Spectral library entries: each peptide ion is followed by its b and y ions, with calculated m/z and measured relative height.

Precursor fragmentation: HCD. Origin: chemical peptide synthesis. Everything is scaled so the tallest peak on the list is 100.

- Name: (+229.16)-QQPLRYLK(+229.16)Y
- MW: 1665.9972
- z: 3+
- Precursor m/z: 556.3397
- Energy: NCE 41
# m/e  Intensity  label
182.081  3  y(1)+
358.229  41  b(1)+
426.766  14  b(5)++
486.287  100  b(2)+
508.298  3  b(6)++
539.339  35  y(2)+
542.839  2  y(6)++
564.840  5  b(7)++
583.340  4  b(3)+
591.366  10  y(7)++
652.423  33  y(3)+
655.395  4  y(8)++
696.424  14  b(4)+
815.486  29  y(4)+
1128.673  5  b(7)+
1181.724  3  y(7)+
END

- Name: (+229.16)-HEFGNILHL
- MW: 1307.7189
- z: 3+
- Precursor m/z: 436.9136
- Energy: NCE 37
# m/e  Intensity  label
132.102  4  y(1)+
184.118  18  b(1)++
248.639  15  b(2)++
269.161  63  y(2)+
322.174  10  b(3)++
350.684  18  b(4)++
367.229  100  b(1)+
382.245  11  y(3)+
407.706  37  b(5)++
464.248  4  b(6)++
495.329  2  y(4)+
496.272  55  b(2)+
609.372  1  y(5)+
643.340  5  b(3)+
666.393  3  y(6)+
700.362  11  b(4)+
814.405  33  b(5)+
927.489  4  b(6)+
END

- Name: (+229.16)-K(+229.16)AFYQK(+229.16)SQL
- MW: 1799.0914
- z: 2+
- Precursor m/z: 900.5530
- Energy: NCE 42
# m/e  Intensity  label
484.802  5  b(4)++
548.831  4  b(5)++
587.428  100  b(1)+
658.465  55  b(2)+
704.450  31  y(4)+
727.460  22  b(6)++
770.976  15  b(7)++
805.534  45  b(3)+
832.509  16  y(5)+
835.006  9  b(8)++
968.597  24  b(4)+
995.572  14  y(6)+
1096.656  30  b(5)+
1142.641  9  y(7)+
1213.678  14  y(8)+
END

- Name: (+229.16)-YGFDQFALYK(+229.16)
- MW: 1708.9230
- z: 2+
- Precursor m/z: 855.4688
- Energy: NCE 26
# m/e  Intensity  label
376.276  48  y(1)+
393.234  34  b(1)+
450.255  12  b(2)+
539.339  35  y(2)+
597.323  18  b(3)+
652.423  22  y(3)+
712.350  100  b(4)+
723.460  25  y(4)+
840.409  20  b(5)+
870.529  17  y(5)+
987.477  22  b(6)+
998.587  75  y(6)+
1058.514  29  b(7)+
1113.614  13  y(7)+
1171.599  30  b(8)+
1260.683  6  y(8)+
1317.704  33  y(9)+
1334.662  27  b(9)+
END

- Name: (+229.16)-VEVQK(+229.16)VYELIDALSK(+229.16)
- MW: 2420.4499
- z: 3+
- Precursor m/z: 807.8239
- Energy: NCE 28
# m/e  Intensity  label
329.239  16  b(1)+
376.276  33  y(1)+
458.281  14  b(2)+
463.308  67  y(2)+
521.837  18  b(5)++
571.371  46  b(6)++
576.392  30  y(3)+
647.429  69  y(4)+
652.903  38  b(7)++
685.408  3  b(4)+
717.424  85  b(8)++
762.456  56  y(5)+
773.966  100  b(9)++
830.508  74  b(10)++
869.032  5  y(11)++
875.540  21  y(6)+
888.021  87  b(11)++
923.540  37  b(12)++
933.061  5  y(12)++
980.082  27  b(13)++
982.595  7  y(13)++
988.624  11  y(7)+
1023.598  10  b(14)++
1047.117  12  y(14)++
1117.667  7  y(8)+
1280.730  4  y(9)+
END

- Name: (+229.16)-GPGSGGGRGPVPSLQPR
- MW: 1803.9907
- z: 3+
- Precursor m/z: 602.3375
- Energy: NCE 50
# m/e  Intensity  label
175.119  69  y(1)+
272.172  71  y(2)+
287.192  51  b(1)+
349.203  3  y(6)++
384.244  4  b(2)+
400.230  9  y(3)+
428.235  12  b(8)++
441.266  25  b(3)+
456.746  19  b(9)++
505.272  13  b(10)++
513.314  15  y(4)+
528.298  27  b(4)+
554.807  25  b(11)++
582.336  4  y(11)++
585.319  24  b(5)+
600.346  28  y(5)+
603.333  6  b(12)++
642.341  29  b(6)+
646.849  12  b(13)++
697.399  100  y(6)+
699.362  33  b(7)+
796.468  10  y(7)+
893.520  23  y(8)+
950.542  38  y(9)+
1205.659  4  b(12)+
1220.686  16  y(12)+
1277.707  4  y(13)+
END

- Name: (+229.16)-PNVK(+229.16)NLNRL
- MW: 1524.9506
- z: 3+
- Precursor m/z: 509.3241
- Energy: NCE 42
# m/e  Intensity  label
132.102  9  y(1)+
288.203  9  y(2)+
327.223  2  b(1)+
402.246  14  y(3)+
441.266  52  b(2)+
449.300  61  b(4)++
493.819  6  y(6)++
506.321  81  b(5)++
515.330  10  y(4)+
540.334  18  b(3)+
543.353  5  y(7)++
562.863  21  b(6)++
600.375  10  y(8)++
619.885  50  b(7)++
629.373  100  y(5)+
986.631  3  y(6)+
1199.742  6  y(8)+
END